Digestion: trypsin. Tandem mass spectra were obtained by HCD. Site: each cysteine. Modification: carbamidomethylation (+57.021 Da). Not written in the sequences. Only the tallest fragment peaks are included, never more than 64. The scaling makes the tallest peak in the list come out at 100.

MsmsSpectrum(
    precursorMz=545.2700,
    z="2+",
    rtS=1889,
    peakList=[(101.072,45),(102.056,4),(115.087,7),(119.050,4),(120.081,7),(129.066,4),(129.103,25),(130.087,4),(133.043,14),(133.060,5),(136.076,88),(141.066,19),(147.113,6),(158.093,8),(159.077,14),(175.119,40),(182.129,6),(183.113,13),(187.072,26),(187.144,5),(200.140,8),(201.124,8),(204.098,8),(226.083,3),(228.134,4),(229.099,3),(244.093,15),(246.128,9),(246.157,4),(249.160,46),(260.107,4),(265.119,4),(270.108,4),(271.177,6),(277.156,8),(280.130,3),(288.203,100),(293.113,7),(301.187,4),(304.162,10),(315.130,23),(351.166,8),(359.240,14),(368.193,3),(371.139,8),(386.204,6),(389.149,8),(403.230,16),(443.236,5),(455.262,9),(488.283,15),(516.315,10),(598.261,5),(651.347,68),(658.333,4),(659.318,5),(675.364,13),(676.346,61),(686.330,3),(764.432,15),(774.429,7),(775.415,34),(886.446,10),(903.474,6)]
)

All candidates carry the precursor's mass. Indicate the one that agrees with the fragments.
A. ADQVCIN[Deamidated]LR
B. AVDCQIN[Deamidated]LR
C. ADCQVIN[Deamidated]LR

Candidate A.

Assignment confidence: 0.99
Peak identities: 175.119 y1, 288.203 y2, 403.230 y3, 516.315 y4, 676.346 y5, 775.415 y6, 903.474 y7, 187.072 b2, 315.130 b3, 158.093 y1-NH3, 271.177 y2-NH3, 386.204 y3-NH3, 659.318 y5-NH3, 886.446 y7-NH3, 159.077 a2, 389.149 int CIN[Deamidated], 101.072 Imm-Q, 133.043 Imm-C(cam)